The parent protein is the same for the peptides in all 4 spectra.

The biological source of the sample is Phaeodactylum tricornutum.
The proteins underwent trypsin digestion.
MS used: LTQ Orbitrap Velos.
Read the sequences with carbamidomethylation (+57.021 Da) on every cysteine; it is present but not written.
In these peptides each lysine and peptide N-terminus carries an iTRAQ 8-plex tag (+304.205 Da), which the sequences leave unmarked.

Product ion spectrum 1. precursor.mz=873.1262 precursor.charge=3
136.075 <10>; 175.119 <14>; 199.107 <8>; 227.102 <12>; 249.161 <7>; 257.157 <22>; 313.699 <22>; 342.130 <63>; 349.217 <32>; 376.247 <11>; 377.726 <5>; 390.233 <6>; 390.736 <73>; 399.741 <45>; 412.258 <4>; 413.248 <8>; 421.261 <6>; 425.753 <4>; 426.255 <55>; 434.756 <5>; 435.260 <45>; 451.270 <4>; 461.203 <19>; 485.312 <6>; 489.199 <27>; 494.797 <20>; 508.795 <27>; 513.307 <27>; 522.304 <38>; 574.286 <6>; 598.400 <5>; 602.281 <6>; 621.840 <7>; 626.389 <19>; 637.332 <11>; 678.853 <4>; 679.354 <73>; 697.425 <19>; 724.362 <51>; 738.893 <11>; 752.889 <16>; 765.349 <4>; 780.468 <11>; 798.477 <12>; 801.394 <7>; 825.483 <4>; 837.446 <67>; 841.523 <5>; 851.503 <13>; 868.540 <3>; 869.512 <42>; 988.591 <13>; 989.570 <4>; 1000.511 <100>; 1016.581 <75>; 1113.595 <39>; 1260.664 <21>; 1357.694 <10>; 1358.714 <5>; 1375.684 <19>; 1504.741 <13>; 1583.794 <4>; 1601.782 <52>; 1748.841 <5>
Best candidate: AHLATAFPEDFLYLSDAYIR, confident
Fragment matches: 175.12 [y1]; 451.27 [y3]; 522.30 [y4]; 637.33 [y5]; 724.36 [y6]; 837.45 [y7]; 1000.51 [y8]; 1113.60 [y9]; 1260.66 [y10]; 1375.68 [y11]; 1504.74 [y12]; 1601.78 [y13]; 801.39 [y13++]; 1748.84 [y14]; 376.25 [b1]; 513.31 [b2]; 257.16 [b2++]; 626.39 [b3]; 313.70 [b3++]; 697.43 [b4]; 349.22 [b4++]; 798.48 [b5]; 399.74 [b5++]; 869.51 [b6]; 435.26 [b6++]; 1016.58 [b7]; 508.80 [b7++]; 621.84 [b9++]; 1357.69 [b10]; 679.35 [b10++]; 752.89 [b11++]; 780.47 [b5-H2O]; 390.74 [b5-H2O++]; 851.50 [b6-H2O]; 426.26 [b6-H2O++]; 485.31 [a2]; 598.40 [a3]; 841.52 [a6]; 988.59 [a7]; 199.11 [PE-CO internal]; 227.10 [PE internal]; 342.13 [PED internal]; 489.20 [FPED internal]; 602.28 [PEDFL internal]; 765.35 [PEDFLY internal]; 136.08 [immonium Y]

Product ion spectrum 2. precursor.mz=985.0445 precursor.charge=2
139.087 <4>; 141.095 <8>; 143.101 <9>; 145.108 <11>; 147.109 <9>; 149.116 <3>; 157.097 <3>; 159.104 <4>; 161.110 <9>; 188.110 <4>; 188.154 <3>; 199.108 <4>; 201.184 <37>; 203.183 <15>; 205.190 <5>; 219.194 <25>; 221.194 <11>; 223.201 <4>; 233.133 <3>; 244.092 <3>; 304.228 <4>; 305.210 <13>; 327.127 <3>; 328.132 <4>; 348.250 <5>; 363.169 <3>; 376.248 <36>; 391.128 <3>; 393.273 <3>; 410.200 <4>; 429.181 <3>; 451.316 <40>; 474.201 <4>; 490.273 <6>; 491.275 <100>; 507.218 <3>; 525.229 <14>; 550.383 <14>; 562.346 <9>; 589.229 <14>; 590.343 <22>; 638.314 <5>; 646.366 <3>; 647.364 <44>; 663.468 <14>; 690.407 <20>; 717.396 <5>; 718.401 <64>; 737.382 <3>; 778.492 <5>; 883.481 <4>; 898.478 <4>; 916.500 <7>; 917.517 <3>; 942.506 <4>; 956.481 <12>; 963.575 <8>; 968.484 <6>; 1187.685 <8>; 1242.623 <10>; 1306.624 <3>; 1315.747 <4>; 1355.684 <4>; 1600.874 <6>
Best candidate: ADVGAPTM(ox)QDLVK, confident
Fragment matches: 451.32 [y1]; 550.38 [y2]; 663.47 [y3]; 778.49 [y4]; 376.25 [b1]; 491.28 [b2]; 590.34 [b3]; 647.36 [b4]; 718.40 [b5]; 916.50 [b7]; 1306.62 [b10]; 1187.69 [y8-CH4SO]; 1315.75 [y10-CH4SO]; 1242.62 [b10-CH4SO]; 348.25 [a1]; 562.35 [a3]; 690.41 [a5]; 157.10 [VG internal]; 199.11 [PT internal]; 244.09 [QD internal]; 391.13 [M(ox)QD internal]; 474.20 [PTM(ox)Q internal]; 589.23 [PTM(ox)QD internal]; 305.21 [cleaved tag]

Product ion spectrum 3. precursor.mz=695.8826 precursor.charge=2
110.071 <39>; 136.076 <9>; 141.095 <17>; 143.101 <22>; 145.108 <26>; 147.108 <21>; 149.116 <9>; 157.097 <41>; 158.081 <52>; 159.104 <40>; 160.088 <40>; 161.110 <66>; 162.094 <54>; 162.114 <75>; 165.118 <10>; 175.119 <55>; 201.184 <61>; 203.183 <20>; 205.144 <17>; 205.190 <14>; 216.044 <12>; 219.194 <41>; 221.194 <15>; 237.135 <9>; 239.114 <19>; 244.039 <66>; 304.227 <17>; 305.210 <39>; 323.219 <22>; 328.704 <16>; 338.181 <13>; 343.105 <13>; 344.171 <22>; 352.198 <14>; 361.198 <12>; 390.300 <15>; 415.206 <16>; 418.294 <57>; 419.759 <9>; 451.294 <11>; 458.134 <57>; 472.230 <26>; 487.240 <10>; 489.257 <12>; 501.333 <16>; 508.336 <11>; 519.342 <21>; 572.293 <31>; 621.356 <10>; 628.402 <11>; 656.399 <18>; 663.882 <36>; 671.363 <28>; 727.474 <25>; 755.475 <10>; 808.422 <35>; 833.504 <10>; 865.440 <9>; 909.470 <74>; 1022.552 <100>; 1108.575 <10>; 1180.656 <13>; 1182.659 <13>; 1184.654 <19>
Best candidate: LTHVM(ox)QWR, confident
Fragment matches: 175.12 [y1]; 361.20 [y2]; 489.26 [y3]; 487.24 [y7++]; 418.29 [b1]; 519.34 [b2]; 656.40 [b3]; 755.48 [b4]; 344.17 [y2-NH3]; 472.23 [y3-NH3]; 572.29 [y4-CH4SO]; 671.36 [y5-CH4SO]; 808.42 [y6-CH4SO]; 909.47 [y7-CH4SO]; 501.33 [b2-H2O]; 390.30 [a1]; 628.40 [a3]; 727.47 [a4]; 663.88 [prec-CH4SO++]; 110.07 [immonium H]; 305.21 [cleaved tag]

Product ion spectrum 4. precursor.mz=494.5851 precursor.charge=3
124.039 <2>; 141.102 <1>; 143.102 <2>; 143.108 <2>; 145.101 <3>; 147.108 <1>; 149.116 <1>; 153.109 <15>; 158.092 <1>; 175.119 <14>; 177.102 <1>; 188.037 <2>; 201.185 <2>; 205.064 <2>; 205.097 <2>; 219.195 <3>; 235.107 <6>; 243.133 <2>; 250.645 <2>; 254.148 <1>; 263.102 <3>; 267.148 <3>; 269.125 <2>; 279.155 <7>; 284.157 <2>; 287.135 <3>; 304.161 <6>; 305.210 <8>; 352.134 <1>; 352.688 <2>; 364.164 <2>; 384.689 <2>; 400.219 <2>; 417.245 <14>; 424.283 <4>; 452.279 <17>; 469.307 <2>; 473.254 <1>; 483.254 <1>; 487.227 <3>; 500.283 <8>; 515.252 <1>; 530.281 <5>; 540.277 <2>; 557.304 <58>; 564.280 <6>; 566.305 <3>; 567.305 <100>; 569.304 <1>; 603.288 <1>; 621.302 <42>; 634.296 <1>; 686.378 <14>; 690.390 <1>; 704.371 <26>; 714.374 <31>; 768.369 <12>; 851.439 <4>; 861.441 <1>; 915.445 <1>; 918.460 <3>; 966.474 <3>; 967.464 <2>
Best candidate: FDFFGM(ox)LER, confident
Fragment matches: 175.12 [y1]; 304.16 [y2]; 417.25 [y3]; 564.28 [y4]; 621.30 [y5]; 768.37 [y6]; 384.69 [y6++]; 915.45 [y7]; 452.28 [b1]; 567.31 [b2]; 714.37 [b3]; 861.44 [b4]; 918.46 [b5]; 158.09 [y1-NH3]; 287.14 [y2-NH3]; 400.22 [y3-NH3]; 500.28 [y4-CH4SO]; 557.30 [y5-CH4SO]; 603.29 [y5-H2O]; 704.37 [y6-CH4SO]; 352.69 [y6-CH4SO++]; 851.44 [y7-CH4SO]; 424.28 [a1]; 686.38 [a3]; 473.25 [prec-CH4SO+++]; 177.10 [FG-CO internal]; 205.06 [GM(ox) internal]; 205.10 [FG internal]; 235.11 [DF-CO internal]; 243.13 [LE internal]; 263.10 [DF internal]; 352.13 [FGM(ox) internal]; 305.21 [cleaved tag]

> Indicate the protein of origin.
CRAL-TRIO domain-containing protein (PTTT1_LOCUS11719, A0A8J9X0J1).

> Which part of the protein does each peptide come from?
AHLATAFPEDFLYLSDAYIR (40-59), LTHVMQWR (83-90), ADVGAPTMQDLVK (91-103), FDFFGMLER (303-311).

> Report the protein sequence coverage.
50 of 326 residues (15%).